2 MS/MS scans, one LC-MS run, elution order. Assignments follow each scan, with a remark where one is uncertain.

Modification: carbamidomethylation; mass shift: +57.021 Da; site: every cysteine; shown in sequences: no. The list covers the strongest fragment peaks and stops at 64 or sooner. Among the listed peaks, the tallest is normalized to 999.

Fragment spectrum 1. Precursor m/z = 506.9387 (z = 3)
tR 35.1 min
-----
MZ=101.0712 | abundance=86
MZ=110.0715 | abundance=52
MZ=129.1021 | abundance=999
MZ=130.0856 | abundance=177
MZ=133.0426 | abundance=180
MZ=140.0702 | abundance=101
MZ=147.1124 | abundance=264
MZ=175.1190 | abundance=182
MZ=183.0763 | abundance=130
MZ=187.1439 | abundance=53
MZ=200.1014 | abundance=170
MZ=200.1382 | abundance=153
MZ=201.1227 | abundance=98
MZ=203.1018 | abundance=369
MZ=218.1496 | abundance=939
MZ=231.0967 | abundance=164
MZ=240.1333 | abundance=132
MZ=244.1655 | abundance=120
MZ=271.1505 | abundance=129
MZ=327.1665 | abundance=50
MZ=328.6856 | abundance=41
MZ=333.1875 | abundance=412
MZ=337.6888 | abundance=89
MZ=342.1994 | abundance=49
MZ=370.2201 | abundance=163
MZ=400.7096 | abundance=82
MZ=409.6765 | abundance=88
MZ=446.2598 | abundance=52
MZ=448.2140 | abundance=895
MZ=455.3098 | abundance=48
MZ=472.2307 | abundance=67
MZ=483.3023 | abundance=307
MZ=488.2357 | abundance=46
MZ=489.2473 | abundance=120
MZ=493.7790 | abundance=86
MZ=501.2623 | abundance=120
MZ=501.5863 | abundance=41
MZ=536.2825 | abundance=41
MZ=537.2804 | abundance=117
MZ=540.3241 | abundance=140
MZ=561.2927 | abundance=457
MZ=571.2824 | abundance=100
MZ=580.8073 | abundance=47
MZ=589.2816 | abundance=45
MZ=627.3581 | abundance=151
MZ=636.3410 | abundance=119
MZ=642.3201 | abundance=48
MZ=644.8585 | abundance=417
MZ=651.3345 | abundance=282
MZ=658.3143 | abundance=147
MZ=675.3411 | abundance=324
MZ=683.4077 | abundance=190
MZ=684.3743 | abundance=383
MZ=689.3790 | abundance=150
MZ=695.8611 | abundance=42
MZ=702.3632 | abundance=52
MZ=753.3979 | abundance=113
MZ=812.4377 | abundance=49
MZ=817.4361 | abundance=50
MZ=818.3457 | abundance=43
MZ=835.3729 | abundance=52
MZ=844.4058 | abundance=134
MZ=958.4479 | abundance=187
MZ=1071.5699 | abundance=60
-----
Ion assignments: {"y1+ +K": 147.1124, "y2+ +A": 218.1496, "y4+ +LD": 446.2598, "y5+ +D": 561.2927, "y6+ +K": 689.3790, "y7+ +Q": 817.4361, "y10++ +ETI": 580.8073, "y11++ +K": 644.8585, "b2+ +TE": 231.0967, "b4+ +KE": 488.2357, "b5+ +T": 589.2816, "b6+ +I": 702.3632, "b9++ +QKD": 537.2804, "b11++ +LD": 651.3345, "y1-H2O+": 129.1021, "y1-NH3+": 130.0856, "y2-H2O+": 200.1382, "y2-NH3+": 201.1227, "y7-NH3++": 400.7096, "y11-NH3++": 636.3410, "b5-H2O+": 571.2824, "b11-H2O++": 642.3201, "a2+": 203.1018, "parent-NH3+++": 501.2623, "imm. Q": 101.0712}
ID: TEKETIQKDLDAK (prob. 99%)
Intensity explained: 49%
Stretches of unproven order: T1-E2, L10-D11

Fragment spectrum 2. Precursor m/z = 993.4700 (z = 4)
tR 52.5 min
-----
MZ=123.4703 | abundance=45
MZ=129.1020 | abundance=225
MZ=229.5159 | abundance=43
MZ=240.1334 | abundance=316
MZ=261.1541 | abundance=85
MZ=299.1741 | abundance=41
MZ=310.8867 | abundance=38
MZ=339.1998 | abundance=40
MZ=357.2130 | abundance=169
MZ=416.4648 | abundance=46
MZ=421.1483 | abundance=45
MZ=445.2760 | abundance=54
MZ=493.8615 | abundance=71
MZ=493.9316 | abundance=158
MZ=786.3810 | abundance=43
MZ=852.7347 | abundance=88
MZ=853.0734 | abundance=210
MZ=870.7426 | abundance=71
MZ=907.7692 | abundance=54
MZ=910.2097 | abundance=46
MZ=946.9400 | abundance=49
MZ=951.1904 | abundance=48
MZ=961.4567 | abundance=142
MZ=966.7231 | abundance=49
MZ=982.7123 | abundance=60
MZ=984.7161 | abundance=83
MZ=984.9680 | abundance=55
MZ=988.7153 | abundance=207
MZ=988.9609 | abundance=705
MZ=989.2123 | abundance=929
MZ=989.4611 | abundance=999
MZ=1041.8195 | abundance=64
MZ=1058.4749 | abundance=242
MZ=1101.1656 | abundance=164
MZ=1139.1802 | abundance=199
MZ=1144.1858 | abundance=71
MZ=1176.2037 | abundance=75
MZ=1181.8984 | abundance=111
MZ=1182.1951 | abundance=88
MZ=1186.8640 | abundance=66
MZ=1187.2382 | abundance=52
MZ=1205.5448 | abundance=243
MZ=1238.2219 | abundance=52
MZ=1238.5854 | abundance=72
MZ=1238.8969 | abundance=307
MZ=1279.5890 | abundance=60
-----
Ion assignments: {"y2+ +NK": 261.1541, "y4+ +IA": 445.2760, "y22+++": 852.7347, "y29+++": 1139.1802, "y30+++ +Q": 1181.8984, "y31+++ +A": 1205.5448, "y32+++ +V": 1238.5854, "b3+ +EKV": 357.2130, "b18++": 1058.4749, "b20+++ +QI": 786.3810, "b27+++": 1041.8195, "b30+++ +CQD": 1176.2037, "y1-H2O+": 129.1020, "b2-H2O+": 240.1334, "b3-H2O+": 339.1998, "parent-H2O++++": 988.9609, "parent-NH3++++": 989.2123, "y22+++ 13C": 853.0734, "parent-NH3++++ 13C": 989.4611}
ID: EKVAQLEAQCQ[Deamidated]EPCKDTVQIHDITGKDCQDIANK (prob. 20%); alternatively EKVAQLEAQ[Deamidated]CQEPCKDTVQIHDITGKDCQDIANK (prob. 20%); alternatively EKVAQ[Deamidated]LEAQCQEPCKDTVQIHDITGKDCQDIANK (prob. 20%); alternatively EKVAQLEAQCQEPCKDTVQIHDITGKDCQDIANK picked at isotope +1 (prob. 10%)

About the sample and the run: Source species: Homo sapiens. Secretome and extracellular vesicle proteins from AML blast cultures were analysed by LC-MS/MS on a Q Exactive. Conditions of this sample: clinical group: acute myeloid leukemia; method: Q Exactive LC-MS/MS. Enzyme: trypsin. Which fragmentation method? HCD.